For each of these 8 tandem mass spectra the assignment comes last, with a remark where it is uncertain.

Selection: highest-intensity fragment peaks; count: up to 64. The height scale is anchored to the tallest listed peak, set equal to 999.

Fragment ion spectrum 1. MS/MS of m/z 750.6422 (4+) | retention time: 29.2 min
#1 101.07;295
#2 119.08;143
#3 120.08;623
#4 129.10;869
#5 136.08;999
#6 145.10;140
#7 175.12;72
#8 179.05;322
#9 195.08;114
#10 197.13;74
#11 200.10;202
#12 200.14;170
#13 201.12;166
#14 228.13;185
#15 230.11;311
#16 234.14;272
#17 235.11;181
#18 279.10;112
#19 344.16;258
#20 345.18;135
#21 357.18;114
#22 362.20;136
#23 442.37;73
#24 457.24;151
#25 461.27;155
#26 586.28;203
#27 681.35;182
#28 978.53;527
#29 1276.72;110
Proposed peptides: {"TQNIELTAQYDFADLGLKPSLGYVQSK": "90%"}
Elemental formula: C135H211N33O44; Residues whose order the peaks leave open: T1-Q2, L6-L15, G16-K18, P19-L21, G22-Y23, S26-K27
Interpreted peaks: 101.07: imm. Q, 120.08: imm. F, 129.10: y1-H2O, 136.08: imm. Y, 200.10: AQ internal, 200.14: NI-CO internal, 201.12: SL internal, 228.13: NI internal, 230.11: b2, 234.14: y2, 279.10: YD internal, 344.16: b3, 345.18: y3-NH3, 357.18: NIE internal, 362.20: y3, 457.24: b4, 461.27: y4, 586.28: b5, 681.35: y6, 978.53: y9, 1276.72: y12

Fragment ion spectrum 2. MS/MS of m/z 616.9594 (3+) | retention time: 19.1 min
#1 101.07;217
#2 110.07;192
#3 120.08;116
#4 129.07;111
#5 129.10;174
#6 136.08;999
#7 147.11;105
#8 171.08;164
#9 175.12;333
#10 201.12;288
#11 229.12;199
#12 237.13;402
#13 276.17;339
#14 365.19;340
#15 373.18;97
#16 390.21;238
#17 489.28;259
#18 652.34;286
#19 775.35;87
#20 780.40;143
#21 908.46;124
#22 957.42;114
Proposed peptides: {"VHQPDNSYQQYVSQR": "99%"}
Elemental formula: C79H117N25O27; Residues whose order the peaks leave open: V1-H2, P4-Y8, S13-Q14
Interpreted peaks: 101.07: imm. Q, 110.07: imm. H, 136.08: imm. Y, 175.12: y1, 237.13: b2, 365.19: b3, 373.18: y3-NH3, 390.21: y3, 489.28: y4, 652.34: y5, 780.40: y6, 908.46: y7

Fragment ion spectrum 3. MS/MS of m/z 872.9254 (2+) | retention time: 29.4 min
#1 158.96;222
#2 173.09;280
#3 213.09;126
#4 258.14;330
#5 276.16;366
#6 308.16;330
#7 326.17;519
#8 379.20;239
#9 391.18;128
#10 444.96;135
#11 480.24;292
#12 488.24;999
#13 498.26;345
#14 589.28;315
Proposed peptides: {"(pyro)-QITATGGGTLSWTPDEK": "90%"}
Elemental formula: C76H117N19O28; Residues whose order the peaks leave open: Q1-T3, A4-T5, G6-W12, E16-K17
Interpreted peaks: 173.09: TA internal, 213.09: PD internal, 258.14: y2-H2O, 276.16: y2, 308.16: b3-H2O, 326.17: b3, 379.20: b4-H2O, 391.18: y3, 480.24: b5-H2O, 488.24: y4, 498.26: b5, 589.28: y5

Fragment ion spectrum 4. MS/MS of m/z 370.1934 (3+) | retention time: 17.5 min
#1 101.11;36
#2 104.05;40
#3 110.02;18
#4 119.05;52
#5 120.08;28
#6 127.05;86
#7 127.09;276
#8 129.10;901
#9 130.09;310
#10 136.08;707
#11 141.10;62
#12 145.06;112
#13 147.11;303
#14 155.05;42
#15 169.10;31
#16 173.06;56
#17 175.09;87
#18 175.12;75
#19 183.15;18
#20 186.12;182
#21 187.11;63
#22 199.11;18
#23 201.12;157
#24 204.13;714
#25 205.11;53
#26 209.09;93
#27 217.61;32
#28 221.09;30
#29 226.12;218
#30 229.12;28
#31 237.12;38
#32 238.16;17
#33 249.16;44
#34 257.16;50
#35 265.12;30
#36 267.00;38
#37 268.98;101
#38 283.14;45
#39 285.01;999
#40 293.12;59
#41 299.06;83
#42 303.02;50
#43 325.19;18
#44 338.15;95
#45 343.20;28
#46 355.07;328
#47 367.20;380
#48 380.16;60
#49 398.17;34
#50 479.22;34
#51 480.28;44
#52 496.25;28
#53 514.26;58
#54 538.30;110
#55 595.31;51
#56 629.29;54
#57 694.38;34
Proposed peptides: {"DGNKVDIYGK": "99%"}
Elemental formula: C48H77N13O17; Residues whose order the peaks leave open: D1-G2, N3-K4
Interpreted peaks: 101.11: imm. K, 129.10: y1-H2O, 130.09: y1-NH3, 136.08: imm. Y, 145.06: a2, 147.11: y1, 155.05: b2-H2O, 173.06: b2, 186.12: y2-H2O, 187.11: y2-NH3, 204.13: y2, 343.20: KVD internal, 367.20: y3, 398.17: b4-NH3, 480.28: y4, 496.25: b5-H2O, 514.26: b5, 595.31: y5, 629.29: b6, 694.38: y6

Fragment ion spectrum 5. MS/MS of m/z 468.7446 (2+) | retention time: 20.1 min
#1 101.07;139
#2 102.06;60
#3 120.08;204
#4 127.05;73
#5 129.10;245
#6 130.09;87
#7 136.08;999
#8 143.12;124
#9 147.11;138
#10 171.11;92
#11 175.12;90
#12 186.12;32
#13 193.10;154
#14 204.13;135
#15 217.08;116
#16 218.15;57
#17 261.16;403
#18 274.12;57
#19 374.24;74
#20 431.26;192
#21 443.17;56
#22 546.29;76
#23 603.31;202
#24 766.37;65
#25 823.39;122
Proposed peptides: {"LGYGDGLGGK": "99%"}
Elemental formula: C41H65N11O14; Residues whose order the peaks leave open: none
Interpreted peaks: 129.10: y1-H2O, 130.09: y1-NH3, 136.08: imm. Y, 143.12: a2, 147.11: y1, 171.11: b2, 186.12: y2-H2O, 204.13: y2, 261.16: y3, 374.24: y4, 431.26: y5, 546.29: y6, 603.31: y7, 766.37: y8, 823.39: y9

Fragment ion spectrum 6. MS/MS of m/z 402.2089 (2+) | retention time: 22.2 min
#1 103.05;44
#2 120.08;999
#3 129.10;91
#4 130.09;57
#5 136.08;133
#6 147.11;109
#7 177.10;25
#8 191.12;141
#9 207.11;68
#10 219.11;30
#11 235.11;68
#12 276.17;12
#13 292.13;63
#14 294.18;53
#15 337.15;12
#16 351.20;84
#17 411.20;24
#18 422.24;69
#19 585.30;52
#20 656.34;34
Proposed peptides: {"FAYAGFK": "99%"}
Elemental formula: C41H54N8O9; Residues whose order the peaks leave open: none
Interpreted peaks: 120.08: imm. F, 129.10: y1-H2O, 130.09: y1-NH3, 136.08: imm. Y, 147.11: y1, 191.12: a2, 207.11: AY-CO internal, 219.11: b2, 235.11: AY internal, 276.17: y2-H2O, 292.13: YAG internal, 294.18: y2, 351.20: y3, 422.24: y4, 585.30: y5, 656.34: y6

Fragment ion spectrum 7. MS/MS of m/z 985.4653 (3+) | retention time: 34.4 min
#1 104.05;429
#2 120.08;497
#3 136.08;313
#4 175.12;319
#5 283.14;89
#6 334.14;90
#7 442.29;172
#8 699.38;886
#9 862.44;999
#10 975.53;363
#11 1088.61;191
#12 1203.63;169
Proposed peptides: {"GFSGTSSLEGQYGMMAFDLIYPANLER": "60%"}
Interpreted peaks: 104.05: imm. M, 120.08: imm. F, 136.08: imm. Y, 175.12: y1, 283.14: PAN internal, 334.14: AFD internal, 699.38: y6, 862.44: y7, 975.53: y8, 1088.61: y9, 1203.63: y10

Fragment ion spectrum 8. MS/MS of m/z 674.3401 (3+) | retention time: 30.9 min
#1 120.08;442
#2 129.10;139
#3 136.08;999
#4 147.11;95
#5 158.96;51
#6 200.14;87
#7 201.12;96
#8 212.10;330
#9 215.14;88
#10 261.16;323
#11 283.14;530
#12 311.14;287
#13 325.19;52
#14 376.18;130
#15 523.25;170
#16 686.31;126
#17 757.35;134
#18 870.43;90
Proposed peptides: {"YFVTPNINTTIAYFDGGK": "90%"}
Elemental formula: C95H137N21O28; Residues whose order the peaks leave open: Y1-F2, V3-T10
Interpreted peaks: 120.08: imm. F, 129.10: y1-H2O, 136.08: imm. Y, 147.11: y1, 201.12: VT internal, 212.10: PN internal, 215.14: TI internal, 261.16: y3, 283.14: a2, 311.14: b2, 325.19: PNI internal, 376.18: y4, 523.25: y5, 686.31: y6, 757.35: y7, 870.43: y8

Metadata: Proteins were digested with trypsin. Instrument = Q Exactive.